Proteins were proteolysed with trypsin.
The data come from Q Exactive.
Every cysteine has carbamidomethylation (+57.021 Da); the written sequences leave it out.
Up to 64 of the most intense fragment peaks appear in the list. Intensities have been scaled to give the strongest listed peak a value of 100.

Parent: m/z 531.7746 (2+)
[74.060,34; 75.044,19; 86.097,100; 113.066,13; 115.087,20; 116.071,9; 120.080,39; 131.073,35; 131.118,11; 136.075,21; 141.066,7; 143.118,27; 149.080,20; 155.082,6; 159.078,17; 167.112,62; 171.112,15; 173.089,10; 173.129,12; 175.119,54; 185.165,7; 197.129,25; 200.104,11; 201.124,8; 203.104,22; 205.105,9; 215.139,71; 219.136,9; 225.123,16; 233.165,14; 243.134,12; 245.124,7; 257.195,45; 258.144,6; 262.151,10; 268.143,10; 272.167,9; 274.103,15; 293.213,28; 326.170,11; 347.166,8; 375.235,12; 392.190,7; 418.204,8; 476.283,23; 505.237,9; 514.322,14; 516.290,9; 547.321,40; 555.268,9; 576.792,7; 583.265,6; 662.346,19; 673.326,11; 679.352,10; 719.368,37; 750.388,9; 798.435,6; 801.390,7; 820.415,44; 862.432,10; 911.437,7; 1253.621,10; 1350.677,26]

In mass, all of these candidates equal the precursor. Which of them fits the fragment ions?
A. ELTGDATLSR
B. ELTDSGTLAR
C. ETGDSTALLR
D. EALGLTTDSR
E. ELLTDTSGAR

A, sequence ELTGDATLSR. Matched b and y fragment ions: 9 for A, 4 for B, 1 for C, 3 for D and 3 for E.

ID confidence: 0.99
Peak identities:
imm. T: 74.060
imm. L/I: 86.097
y1: 175.119
a2: 215.139
b2-18: 225.123
b2: 243.134
y2-17: 245.124
y2: 262.151
internal-TGD: 274.103
b3-18: 326.170
y3: 375.235
y4: 476.283
y5: 547.321
y6: 662.346
y7: 719.368
y8: 820.415